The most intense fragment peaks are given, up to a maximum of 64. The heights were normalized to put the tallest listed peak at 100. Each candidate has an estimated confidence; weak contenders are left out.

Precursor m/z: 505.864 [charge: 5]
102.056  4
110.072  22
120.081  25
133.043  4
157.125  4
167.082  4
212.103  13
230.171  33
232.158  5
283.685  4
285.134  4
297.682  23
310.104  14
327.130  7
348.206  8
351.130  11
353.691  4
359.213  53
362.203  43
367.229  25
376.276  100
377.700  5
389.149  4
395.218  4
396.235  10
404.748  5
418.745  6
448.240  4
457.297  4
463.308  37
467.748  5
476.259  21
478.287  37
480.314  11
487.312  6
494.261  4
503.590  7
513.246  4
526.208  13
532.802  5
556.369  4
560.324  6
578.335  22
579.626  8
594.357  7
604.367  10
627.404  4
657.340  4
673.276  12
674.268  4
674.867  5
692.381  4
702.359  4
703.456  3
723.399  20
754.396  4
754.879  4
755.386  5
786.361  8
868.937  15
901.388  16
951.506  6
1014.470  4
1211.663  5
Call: [TMT6plex]-HLNEIDLFHC[Carbamidomethyl]IDPNDSK[TMT6plex]
ID confidence: almost certain, 99%
Modified residues: a TMT 6/10/11-plex tag on the N-terminus, carbamidomethylation on C10 and a TMT 6/10/11-plex tag on K17
Molecular formula: C105[13C]8H175N27[15N]2O34S
Intensity explained: 68%
Cleavages seen: 15 of 16
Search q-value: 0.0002
Protein: Prostaglandin E synthase 3 (Ptges3, P83868)
Measured neutral mass: 2524.284 Da
Residues whose order the peaks leave open: I11-D12
Fragment matches: 376.28 y1, 362.20 b4 2+, 463.31 y2, 230.17 tag ion, 120.08 F immonium, 367.23 b1, 297.68 b3 2+, 578.34 y3, 110.07 H immonium, 476.26 b6 2+, 723.40 b4, 868.94 b12 2+, 526.21 int HC[Carbamidomethyl]ID, 212.10 int PN, 480.31 b2, 579.63 b12 3+, 327.13 int DPN, 503.59 b10 3+, 594.36 b3, 418.75 b5 2+, 560.32 y3-H2O, 951.51 b6, 755.39 b10 2+ isotope, 1211.66 b8, 674.87 b9 2+, 532.80 b7 2+, 232.16 y2 2+, 467.75 b6-NH3 2+, 133.04 C(cam) immonium, 389.15 int C[Carbamidomethyl]ID, 285.13 int FH, 513.25 int DLFH, 395.22 y5 2+, 754.88 b10 2+, 353.69 b4-NH3 2+, 692.38 y4, 102.06 E immonium

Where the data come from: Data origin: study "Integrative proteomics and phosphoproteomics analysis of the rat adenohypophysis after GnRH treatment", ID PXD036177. Taxon: Rattus norvegicus. Sample conditions: material: adenohypophysis; multiplexed conditions: negative control and GnRH (gonadorelin) treated. The digestion used trypsin. Run on Q Exactive HF, fragmented with HCD.